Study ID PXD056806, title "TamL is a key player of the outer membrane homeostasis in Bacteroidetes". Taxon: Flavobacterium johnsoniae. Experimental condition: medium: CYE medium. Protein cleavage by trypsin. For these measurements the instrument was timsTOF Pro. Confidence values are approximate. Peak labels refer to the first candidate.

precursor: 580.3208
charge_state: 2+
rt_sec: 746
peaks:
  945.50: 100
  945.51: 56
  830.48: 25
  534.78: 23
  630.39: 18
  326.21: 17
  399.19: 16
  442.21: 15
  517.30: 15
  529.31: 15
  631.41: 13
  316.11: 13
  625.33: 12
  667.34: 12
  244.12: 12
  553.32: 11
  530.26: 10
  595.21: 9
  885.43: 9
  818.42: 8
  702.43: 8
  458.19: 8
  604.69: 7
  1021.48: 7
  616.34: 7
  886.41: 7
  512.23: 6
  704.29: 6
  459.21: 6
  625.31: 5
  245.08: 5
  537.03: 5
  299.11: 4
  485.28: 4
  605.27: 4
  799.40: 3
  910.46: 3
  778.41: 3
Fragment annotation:
y4 517.30
y5 +I 630.39
y7 +EA 830.48
y8 +D 945.50
b4 459.21
y2-17 244.12
b5-18 512.23
b6-18 625.33
int DEA 316.11
Best match: TIDEAIKQNK, 0.99
PTMs: none
Molecular formula: C49H86N14O18
Explained intensity: 41%
Backbone bonds with an ion: 5 of 9
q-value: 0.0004
Protein: HTH cro/C1-type domain-containing protein (SAMN05444388_101172, A0A1M5FYR8)
Location: 377-386
Observed mass: 1158.627 Da
Order taken from the database: T1-I2, K7-K10